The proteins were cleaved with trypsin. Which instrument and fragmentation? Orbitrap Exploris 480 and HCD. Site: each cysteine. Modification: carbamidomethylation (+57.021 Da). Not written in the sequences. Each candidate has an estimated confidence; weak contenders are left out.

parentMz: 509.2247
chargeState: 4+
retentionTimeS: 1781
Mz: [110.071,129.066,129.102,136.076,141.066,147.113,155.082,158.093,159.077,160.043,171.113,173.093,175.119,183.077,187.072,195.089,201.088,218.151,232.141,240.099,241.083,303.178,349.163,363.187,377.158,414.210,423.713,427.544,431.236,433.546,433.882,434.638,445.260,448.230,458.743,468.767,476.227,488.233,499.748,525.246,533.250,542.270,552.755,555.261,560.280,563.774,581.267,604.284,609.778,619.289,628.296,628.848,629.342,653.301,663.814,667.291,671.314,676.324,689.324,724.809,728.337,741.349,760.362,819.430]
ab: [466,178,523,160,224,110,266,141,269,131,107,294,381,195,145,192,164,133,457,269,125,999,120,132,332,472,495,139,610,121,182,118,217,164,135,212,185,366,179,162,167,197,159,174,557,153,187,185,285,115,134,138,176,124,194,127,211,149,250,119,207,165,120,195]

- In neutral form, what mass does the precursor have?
  By the relation M = (m/z − 1.00728) × 4, M is 2032.870 Da.

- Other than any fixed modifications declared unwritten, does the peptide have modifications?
  No, none to report.

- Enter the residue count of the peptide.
  A total of 20 residues.

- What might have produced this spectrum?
  GEGKDVDDGGEEGGETGNRR
Confidence: 99%
Could also be: none found

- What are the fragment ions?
  175.12  y1+
445.26  y3+
423.71  y8++
488.23  y9++
552.76  y10++
581.27  y11++
609.78  y12++
667.29  y13++
724.81  y14++
187.07  b2+
158.09  y1-NH3+
159.08  a2+

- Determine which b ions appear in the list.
  b2.

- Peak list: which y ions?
  y1, y3, y8, y9, y10, y11, y12, y13 and y14.

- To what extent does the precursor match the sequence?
  The mass error is +0.7 ppm, as the calculated m/z is 509.2243.

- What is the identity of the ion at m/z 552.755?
  The peak at m/z 552.755 is assigned to y10++, which represents the last 10 residues (EEGGETGNRR), charge 2+.